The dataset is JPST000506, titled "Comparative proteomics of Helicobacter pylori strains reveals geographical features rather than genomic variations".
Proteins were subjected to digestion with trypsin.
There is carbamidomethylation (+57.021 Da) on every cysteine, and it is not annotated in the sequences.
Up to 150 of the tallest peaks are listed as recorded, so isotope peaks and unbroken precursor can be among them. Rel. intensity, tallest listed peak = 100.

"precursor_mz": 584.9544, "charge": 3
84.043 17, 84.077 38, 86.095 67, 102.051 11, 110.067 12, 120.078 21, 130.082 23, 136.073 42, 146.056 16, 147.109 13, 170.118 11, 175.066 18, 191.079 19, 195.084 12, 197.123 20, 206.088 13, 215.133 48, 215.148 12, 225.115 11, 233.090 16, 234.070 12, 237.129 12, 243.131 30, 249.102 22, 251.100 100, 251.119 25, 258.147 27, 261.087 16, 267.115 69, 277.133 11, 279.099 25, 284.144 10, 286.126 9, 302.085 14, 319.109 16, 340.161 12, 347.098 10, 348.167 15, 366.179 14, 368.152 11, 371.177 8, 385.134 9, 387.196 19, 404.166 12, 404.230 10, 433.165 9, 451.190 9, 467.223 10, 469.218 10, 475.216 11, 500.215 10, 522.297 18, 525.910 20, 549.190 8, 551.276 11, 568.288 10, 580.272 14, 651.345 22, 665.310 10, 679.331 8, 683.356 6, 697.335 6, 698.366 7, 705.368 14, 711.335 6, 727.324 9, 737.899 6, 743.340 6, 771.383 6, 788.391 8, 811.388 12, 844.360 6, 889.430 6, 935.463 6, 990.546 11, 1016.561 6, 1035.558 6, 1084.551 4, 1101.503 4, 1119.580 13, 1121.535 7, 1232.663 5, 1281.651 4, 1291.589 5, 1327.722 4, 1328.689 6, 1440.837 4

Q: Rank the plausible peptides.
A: DYEILETTHEVFEK (99%)

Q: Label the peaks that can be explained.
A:
imm E-H2O 84.043
imm L/I 86.095
y1-NH3 130.082
imm Y 136.073
y1 147.109
a2 251.100
y2-H2O 258.147
b2-H2O 261.087
b2 279.099
TTH internal 340.161
HEV-H2O internal 348.167
HEV internal 366.179
THEV internal 467.223
y4 522.297
y9-H2O^2 551.276
y5 651.345
y12^2 737.899
y6-NH3 771.383
y6 788.391
y7 889.430
y9-H2O 1101.503
y9 1119.580
y10 1232.663
y11-H2O 1327.722
y11-NH3 1328.689